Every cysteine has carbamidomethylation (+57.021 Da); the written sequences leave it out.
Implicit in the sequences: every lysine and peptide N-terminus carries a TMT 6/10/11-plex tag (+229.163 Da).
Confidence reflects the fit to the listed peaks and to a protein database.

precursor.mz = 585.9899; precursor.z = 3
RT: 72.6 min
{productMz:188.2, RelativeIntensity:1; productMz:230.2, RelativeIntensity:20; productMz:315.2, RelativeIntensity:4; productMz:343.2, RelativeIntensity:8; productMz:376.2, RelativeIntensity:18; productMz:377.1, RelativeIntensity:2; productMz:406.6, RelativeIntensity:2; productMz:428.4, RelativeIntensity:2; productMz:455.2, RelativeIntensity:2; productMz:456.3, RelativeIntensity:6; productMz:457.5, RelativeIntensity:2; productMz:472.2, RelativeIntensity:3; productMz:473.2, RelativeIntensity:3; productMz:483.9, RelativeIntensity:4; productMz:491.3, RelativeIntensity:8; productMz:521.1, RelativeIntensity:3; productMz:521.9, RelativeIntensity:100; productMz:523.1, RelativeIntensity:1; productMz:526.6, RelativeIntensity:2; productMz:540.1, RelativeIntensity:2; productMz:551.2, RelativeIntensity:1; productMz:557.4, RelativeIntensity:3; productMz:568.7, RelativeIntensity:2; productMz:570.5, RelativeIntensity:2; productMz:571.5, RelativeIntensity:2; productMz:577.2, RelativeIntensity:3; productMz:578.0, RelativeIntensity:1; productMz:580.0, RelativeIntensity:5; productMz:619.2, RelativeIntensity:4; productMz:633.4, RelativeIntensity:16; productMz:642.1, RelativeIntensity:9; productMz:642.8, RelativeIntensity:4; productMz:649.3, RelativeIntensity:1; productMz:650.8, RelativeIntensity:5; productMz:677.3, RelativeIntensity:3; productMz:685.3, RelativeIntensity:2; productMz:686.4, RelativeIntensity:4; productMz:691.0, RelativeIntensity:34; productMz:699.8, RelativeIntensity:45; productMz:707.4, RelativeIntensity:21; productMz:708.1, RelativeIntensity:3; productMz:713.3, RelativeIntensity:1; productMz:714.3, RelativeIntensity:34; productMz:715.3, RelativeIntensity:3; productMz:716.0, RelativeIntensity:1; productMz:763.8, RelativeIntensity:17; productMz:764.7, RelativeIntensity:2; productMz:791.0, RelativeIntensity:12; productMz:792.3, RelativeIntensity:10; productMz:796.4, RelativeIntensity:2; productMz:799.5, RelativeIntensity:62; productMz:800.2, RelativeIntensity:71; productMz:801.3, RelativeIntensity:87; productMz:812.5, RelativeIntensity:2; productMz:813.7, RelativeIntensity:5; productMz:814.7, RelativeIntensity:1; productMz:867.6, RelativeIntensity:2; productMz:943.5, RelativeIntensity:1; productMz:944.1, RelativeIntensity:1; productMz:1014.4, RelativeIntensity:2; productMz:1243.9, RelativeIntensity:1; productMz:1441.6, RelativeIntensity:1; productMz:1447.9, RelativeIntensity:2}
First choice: LIEEVMIGEDK plus a sodium ion in place of a proton (+21.982 Da), site not determined (confidence 90%)
Identified fragments:
  315.2 a1
  343.2 b1
  376.2 y1
  377.1 y1+i
  428.4 a2
  456.3 b2
  457.5 b2+i
  472.2 y6(2+)
  491.3 y2
  521.9 y7(2+)
  557.4 a3
  577.2 y8-18(2+)
  580.0 prec-18(3+)
  633.4 b9(2+)
  642.1 y3 or y9-18(2+)
  650.8 y9(2+)
  686.4 a4
  691.0 b10(2+)
  707.4 y10(2+)
  714.3 b4
  715.3 b4+i
  812.5 y5
  813.7 b5
  814.7 b5+i
  943.5 y6

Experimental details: The study covers Homo sapiens and Mus musculus. The protein sample was treated with trypsin for digestion. How were the ions fragmented? By CID. Fragments were measured at unit resolution, so match them within 0.5 m/z.